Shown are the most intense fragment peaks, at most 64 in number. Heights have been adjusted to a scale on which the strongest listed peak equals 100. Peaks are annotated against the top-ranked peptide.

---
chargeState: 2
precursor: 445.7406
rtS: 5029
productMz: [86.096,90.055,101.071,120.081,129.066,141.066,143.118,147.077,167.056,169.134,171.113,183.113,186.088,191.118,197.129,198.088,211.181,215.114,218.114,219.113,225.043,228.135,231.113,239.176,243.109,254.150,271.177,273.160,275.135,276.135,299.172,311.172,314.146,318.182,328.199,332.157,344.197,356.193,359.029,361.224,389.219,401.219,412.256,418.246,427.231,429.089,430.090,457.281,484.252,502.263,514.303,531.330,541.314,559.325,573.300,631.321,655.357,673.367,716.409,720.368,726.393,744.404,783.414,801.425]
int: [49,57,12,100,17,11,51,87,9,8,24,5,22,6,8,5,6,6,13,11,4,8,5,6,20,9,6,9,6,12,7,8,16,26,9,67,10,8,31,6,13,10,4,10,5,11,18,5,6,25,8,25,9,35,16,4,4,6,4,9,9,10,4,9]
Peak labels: 90.055 (y(1)); 147.077 (y(2)); 218.114 (y(3)); 275.135 (y(4)); 332.157 (y(5)); 502.263 (y(7)); 573.300 (y(8)); 720.368 (y(9)); 171.113 (b(2)); 318.182 (b(3)); 389.219 (b(4)); 559.325 (b(6)); 673.367 (b(8)); 744.404 (b(9)); 801.425 (b(10)); 129.066 (y(2)-H2O); 541.314 (b(6)-H2O); 655.357 (b(8)-H2O); 726.393 (b(9)-H2O); 783.414 (b(10)-H2O); 143.118 (a(2)); 361.224 (a(4)); 531.330 (a(6)); 716.409 (a(9)); 186.088 (int. GGA); 191.118 (int. FA-CO); 219.113 (int. FA); 228.135 (int. GLG); 243.109 (int. GGAG); 276.135 (int. FAG); 299.172 (int. AGLG); 86.096 (imm. L/I); 120.081 (imm. F)
Call: GLFAGLGGAGA, high
PTMs: none
Calculated monoisotopic mass: 889.4658 Da
Bonds covered: 8 of 10
Protein match: Melanoma-associated antigen D2 (MAGED2, Q9UNF1)
Organism: Homo sapiens
Observed mass: 889.467 Da
Order not shown by the fragments: G1-L2, G5-L6

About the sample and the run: Origin (species): Homo sapiens. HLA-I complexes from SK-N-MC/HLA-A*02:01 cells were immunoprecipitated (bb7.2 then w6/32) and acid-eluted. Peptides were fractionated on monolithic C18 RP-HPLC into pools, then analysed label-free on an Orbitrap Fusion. There was no protease digestion in this experiment. Fragmentation by HCD; spectra measured on Orbitrap Fusion.